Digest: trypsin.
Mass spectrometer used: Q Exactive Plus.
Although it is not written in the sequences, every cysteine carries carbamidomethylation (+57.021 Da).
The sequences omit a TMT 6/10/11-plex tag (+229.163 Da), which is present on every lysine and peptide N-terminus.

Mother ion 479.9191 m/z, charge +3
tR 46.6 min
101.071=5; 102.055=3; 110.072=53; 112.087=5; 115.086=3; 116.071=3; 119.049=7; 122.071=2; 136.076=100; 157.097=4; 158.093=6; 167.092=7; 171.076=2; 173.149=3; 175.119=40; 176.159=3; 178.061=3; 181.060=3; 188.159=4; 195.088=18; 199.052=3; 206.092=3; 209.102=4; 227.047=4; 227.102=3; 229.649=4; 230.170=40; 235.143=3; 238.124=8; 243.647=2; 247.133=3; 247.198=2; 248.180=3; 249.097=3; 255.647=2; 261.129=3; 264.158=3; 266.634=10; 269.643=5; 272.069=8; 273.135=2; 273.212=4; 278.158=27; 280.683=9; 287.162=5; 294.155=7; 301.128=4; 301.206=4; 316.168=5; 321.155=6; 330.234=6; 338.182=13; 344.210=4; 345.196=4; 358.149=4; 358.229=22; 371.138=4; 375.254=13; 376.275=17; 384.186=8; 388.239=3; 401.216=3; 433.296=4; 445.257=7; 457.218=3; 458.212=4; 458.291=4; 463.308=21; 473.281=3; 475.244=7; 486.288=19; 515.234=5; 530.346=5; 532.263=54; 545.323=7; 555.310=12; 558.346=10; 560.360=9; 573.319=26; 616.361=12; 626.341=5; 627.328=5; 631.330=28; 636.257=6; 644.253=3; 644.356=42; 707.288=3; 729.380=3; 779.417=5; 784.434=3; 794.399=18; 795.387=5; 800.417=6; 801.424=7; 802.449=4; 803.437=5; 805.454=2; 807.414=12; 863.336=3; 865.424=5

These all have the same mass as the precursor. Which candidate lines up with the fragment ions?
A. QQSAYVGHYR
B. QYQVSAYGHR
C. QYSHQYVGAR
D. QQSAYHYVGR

Candidate A: QQSAYVGHYR. Matches (b and y ions) = 15 for A, 4 for B, 2 for C and 10 for D.

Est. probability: 99%
Fragment matches: {"y1": 175.119, "y2": 338.182, "y3": 475.244, "y3^2": 238.124, "y4": 532.263, "y4^2": 266.634, "y5": 631.330, "y5^2": 316.168, "y6": 794.399, "y7": 865.424, "b1": 358.229, "b2": 486.288, "b3": 573.319, "b4": 644.356, "b5": 807.414, "y1-NH3": 158.093, "y2-NH3": 321.155, "y3-NH3": 458.212, "y4-NH3": 515.234, "b3-H2O": 555.310, "b4-H2O": 626.341, "b4-NH3": 627.328, "a1": 330.234, "a2": 458.291, "a3": 545.323, "a4": 616.361, "int. VG": 157.097, "int. GH-CO": 167.092, "int. GH": 195.088, "int. HY-CO": 273.135, "int. VGH": 294.155, "int. HY": 301.128, "int. GHY": 358.149, "int. YVGH": 457.218, "immonium Q": 101.071, "immonium H": 110.072, "immonium R-NH3": 112.087, "immonium Y": 136.076, "tag ion": 230.170}